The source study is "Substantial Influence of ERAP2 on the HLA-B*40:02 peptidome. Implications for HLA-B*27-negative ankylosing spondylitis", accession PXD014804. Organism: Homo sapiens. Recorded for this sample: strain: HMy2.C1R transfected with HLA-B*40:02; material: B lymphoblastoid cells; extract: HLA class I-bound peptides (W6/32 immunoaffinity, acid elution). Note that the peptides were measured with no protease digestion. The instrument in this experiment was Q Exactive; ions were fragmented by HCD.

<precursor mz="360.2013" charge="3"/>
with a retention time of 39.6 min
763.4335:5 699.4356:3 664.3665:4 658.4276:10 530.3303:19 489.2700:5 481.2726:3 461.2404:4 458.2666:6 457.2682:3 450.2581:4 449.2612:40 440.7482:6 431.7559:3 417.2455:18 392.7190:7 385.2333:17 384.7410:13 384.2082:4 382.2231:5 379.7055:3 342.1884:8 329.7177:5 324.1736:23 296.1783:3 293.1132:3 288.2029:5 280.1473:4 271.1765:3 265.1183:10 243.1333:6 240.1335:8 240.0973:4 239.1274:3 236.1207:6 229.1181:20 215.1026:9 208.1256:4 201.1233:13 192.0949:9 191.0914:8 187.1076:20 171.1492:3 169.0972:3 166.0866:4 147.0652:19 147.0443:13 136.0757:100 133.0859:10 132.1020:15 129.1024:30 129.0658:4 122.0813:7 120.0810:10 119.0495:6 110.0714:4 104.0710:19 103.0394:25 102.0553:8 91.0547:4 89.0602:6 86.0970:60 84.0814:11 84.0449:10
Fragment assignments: y1 +L 132.1020; y2 +R 288.2029; y3 +E 417.2455; y4 +I 530.3303; y5 +K 658.4276; y5(2+) 329.7177; y7(2+) +EQ 458.2666; b2 +YE 293.1132; y2-NH3 271.1765; y6-H2O(2+) 384.7410; y6-NH3(2+) 385.2333; y7-H2O(2+) 449.2612; a2 265.1183; int IE 243.1333; Imm-E-H2O 84.0449; Imm-K-NH3 84.0814; Imm-L/I 86.0970; Imm-E 102.0553; Imm-Y 136.0757
Likeliest peptide: YEQKIERL
Confidence: near certain
Alternatives: none
Mods: none
Calculated monoisotopic mass: 1077.5819 Da
Mass error: +0.2 ppm